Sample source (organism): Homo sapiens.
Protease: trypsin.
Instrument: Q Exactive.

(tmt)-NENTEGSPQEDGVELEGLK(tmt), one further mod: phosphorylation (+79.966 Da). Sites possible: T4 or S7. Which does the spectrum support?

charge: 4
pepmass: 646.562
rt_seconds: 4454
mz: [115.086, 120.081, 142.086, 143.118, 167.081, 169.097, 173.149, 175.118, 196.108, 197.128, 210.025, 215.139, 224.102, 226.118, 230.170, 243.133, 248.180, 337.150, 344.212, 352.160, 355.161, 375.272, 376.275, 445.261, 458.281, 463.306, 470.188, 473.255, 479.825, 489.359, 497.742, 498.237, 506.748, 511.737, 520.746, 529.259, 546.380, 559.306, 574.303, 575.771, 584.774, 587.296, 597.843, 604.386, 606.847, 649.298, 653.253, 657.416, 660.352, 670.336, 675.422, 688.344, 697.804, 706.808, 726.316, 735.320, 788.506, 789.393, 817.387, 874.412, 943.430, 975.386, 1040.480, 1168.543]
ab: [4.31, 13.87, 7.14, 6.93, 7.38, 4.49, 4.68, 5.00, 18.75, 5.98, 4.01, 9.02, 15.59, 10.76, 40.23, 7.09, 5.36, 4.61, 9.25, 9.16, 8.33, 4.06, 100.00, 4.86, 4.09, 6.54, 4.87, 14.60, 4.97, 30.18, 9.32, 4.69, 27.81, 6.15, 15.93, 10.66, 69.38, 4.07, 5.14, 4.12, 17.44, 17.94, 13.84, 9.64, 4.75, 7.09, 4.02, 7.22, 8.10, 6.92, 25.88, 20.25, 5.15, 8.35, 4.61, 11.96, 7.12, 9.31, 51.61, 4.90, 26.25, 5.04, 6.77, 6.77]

The peptide is (tmt)-NENTEGS(ph)PQEDGVELEGLK(tmt); the site is S7. Judged by b4 at 688.344, b5 at 817.387 and b6 at 874.412, the fit is to S7 and not to T4.

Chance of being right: 0.99
Peak identities: y1 376.275, y2 489.359, y3 546.380, y4 675.422, y5 788.506, b1 344.212, b2 473.255, b3 587.296, b4 688.344, b5 817.387, b6 874.412, y4-H2O 657.416, b4-H2O 670.336, b7-H3PO4 943.430, b8-H3PO4 1040.480, b9-H3PO4 1168.543, a2 445.261, a3 559.306, a4 660.352, a5 789.393, int(EL-CO) 215.139, int(PQ) 226.118, int(EL) 243.133, int(PQE-H2O) 337.150, int(PQE) 355.161, int(PQED) 470.188, whole tag 230.170